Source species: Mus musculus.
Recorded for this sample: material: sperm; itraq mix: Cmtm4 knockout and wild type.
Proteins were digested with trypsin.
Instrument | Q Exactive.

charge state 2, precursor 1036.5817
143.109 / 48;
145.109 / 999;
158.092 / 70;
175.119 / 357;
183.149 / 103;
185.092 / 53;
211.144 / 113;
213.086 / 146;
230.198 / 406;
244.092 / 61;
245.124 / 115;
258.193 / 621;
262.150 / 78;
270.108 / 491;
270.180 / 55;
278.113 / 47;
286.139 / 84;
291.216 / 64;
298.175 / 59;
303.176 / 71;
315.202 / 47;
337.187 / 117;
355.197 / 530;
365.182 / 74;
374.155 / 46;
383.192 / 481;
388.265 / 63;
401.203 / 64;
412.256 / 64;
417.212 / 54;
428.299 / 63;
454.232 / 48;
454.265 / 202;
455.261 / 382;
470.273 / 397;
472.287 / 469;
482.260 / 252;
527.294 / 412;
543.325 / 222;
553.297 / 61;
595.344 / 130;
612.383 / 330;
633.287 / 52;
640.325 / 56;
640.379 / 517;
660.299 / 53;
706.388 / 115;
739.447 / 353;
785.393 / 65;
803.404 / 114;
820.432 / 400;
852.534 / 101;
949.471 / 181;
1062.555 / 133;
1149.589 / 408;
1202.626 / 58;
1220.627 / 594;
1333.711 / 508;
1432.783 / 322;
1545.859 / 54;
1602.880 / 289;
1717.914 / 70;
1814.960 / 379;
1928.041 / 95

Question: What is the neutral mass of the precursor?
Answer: 2071.149 Da, obtained as 2 × (m/z − 1.00728).

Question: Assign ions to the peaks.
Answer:
ion	m/z
y1	175.119
y2	262.150
y4	472.287
y5	543.325
y6	706.388
y7	820.432
y8	949.471
y9	1062.555
y10	1149.589
y11	1220.627
y12	1333.711
y13	1432.783
y14	1545.859
y15	1602.880
y16	1717.914
y17	1814.960
b1	258.193
b3	470.273
b4	527.294
b5	640.379
b6	739.447
b7	852.534
y1-17	158.092
y2-17	245.124
y4-17	455.261
y7-17	803.404
y11-18	1202.626
a1	230.198
a5	612.383
internal-PL-28	183.149
internal-PN[+0.9840]-28	185.092
internal-PL	211.144
internal-PN[+0.9840]	213.086
internal-EN	244.092
internal-PN[+0.9840]G	270.108
internal-GLV	270.180
internal-NY	278.113
internal-N[+0.9840]GL	286.139
internal-PLS	298.175
internal-PN[+0.9840]GL	383.192
internal-ASLE	401.203
internal-PN[+0.9840]GLV	482.260
internal-PN[+0.9840]GLVI	595.344
cleaved tag	145.109

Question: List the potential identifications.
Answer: [+144.1021]-LPN[+0.9840]GLVIASLENYAPLSR
Estimated probability: 0.98

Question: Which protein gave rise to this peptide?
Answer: Cytochrome b-c1 complex subunit 2, mitochondrial (Uqcrc2, Q9DB77), residues 43 to 60.

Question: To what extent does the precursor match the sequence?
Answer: Theory gives m/z 1036.5790; the error is then +2.6 ppm.

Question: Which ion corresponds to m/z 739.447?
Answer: m/z 739.447 is labelled b6, which refers to the first 6 residues (LPNGLV), charge 1+.

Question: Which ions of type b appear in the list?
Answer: b1, b3, b4, b5, b6 and b7.